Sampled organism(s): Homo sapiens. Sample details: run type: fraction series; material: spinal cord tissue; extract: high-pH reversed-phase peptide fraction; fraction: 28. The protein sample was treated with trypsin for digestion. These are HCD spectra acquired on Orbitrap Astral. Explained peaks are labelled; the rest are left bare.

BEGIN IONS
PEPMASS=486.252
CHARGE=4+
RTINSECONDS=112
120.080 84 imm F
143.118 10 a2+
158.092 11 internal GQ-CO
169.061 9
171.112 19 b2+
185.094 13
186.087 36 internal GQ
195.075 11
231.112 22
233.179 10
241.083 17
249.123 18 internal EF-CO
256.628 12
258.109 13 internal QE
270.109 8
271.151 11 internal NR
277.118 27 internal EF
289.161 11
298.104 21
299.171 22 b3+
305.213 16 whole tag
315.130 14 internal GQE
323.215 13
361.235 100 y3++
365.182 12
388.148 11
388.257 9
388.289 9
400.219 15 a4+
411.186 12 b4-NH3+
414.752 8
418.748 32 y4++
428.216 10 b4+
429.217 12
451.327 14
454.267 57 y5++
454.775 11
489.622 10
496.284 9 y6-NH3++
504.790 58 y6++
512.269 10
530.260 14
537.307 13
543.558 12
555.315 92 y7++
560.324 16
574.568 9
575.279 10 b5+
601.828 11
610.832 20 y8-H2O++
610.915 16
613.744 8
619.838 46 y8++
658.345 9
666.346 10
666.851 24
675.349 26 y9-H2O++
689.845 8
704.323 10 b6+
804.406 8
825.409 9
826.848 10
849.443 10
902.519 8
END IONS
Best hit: LGQEFEETTADNRK[+304.2071], probability 99%
Modified residues: a TMTpro tag on K14 | Chemical formula: C76[13C]7H133N21[15N]2O30 | Protein match: Myelin P2 protein (PMP2, P02689) | Organism: Homo sapiens | Neutral mass: 1940.979 Da | Residues the ladder does not order: L1-G2, N12-K14